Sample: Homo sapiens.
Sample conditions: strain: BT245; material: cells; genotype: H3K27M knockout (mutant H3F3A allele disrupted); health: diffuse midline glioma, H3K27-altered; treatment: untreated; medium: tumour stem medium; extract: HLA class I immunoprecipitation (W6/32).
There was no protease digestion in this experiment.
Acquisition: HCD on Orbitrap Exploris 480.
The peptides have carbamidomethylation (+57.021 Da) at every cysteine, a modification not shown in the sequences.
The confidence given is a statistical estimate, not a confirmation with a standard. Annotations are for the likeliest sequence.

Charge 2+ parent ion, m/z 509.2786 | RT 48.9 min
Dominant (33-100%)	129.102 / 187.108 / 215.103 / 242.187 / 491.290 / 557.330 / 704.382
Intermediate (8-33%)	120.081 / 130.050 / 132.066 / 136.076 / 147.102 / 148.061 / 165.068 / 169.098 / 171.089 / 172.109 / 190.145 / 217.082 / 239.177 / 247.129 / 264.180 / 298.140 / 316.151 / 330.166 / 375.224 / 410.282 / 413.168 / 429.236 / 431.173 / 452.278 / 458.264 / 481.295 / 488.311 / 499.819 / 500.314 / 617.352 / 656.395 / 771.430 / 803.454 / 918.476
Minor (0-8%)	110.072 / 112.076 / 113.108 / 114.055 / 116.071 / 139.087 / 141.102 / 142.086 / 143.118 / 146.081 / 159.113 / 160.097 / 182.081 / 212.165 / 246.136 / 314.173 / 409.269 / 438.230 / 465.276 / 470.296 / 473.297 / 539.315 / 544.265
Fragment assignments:
| m/z | ion |
|---|---|
| 148.06 | y1 +E |
| 247.13 | y2 +V |
| 375.22 | y3 +K |
| 488.31 | y4 +L |
| 617.35 | y5 +E |
| 704.38 | y6 +S |
| 803.45 | y7 +V |
| 918.48 | y8 +D |
| 215.10 | b2 +VD |
| 314.17 | b3 +V |
| 771.43 | b7 |
| 130.05 | y1-H2O |
| 470.30 | y4-H2O |
| 187.11 | a2 |
| 298.14 | internal VSE-H2O |
| 316.15 | internal VSE |
| 330.17 | internal SEL |
| 429.24 | internal VSEL |
| 458.26 | internal SELK |
Sequences that fit:
#1 VDVSELKVE (prob. 99%)
Formula: C44H76N10O17; Calculated monoisotopic mass: 1016.5390 Da; Mass error: +3.6 ppm; Precursor neutral mass: 1016.543 Da